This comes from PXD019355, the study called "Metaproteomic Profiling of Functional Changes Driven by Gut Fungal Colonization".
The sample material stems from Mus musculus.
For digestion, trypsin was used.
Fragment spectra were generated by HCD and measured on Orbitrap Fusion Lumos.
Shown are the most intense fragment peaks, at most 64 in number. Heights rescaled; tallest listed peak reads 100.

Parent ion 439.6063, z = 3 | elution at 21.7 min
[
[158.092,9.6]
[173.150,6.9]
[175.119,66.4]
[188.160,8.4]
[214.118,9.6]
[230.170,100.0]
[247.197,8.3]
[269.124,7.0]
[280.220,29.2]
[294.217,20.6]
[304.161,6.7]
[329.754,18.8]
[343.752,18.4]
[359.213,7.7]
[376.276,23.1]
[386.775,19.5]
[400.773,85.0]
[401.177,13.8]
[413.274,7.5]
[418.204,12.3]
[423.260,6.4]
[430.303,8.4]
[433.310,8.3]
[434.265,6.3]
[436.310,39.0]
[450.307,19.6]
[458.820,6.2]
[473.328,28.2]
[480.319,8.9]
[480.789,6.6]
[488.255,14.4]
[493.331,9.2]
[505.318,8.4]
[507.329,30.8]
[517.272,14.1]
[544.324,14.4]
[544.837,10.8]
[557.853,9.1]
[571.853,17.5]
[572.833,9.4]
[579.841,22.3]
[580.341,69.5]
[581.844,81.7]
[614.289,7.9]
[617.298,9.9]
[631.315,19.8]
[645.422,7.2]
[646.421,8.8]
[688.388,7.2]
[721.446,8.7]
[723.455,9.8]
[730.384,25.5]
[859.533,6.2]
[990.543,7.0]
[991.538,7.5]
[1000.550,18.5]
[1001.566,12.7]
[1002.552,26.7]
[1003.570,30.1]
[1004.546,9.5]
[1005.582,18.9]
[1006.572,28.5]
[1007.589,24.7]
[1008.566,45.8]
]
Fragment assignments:
  175.119 y(1)+ +R
  304.161 y(2)+ +E
  418.204 y(3)+ +N
  517.272 y(4)+ +V
  631.315 y(5)+ +N
  730.384 y(6)+ +V
  294.217 b(1)++ +[TMT6plex]-K[TMT6plex]
  343.752 b(2)++ +V
  400.773 b(3)++ +N
  450.307 b(4)++ +V
  507.329 b(5)++ +N
  571.853 b(6)++ +E
  158.092 y(1)-NH3+
  401.177 y(3)-NH3+
  614.289 y(5)-NH3+
  230.170 whole tag
Likeliest peptide: [TMT6plex]-K[TMT6plex]VNVNER
Match confidence: high
Mods: a TMT 6/10/11-plex tag on the N-terminus and a TMT 6/10/11-plex tag on K1
Elemental formula: C51[13C]8H103N15[15N]2O16
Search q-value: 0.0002
Neutral mass: 1315.797 Da
Peptide ends: one end was not made by the enzyme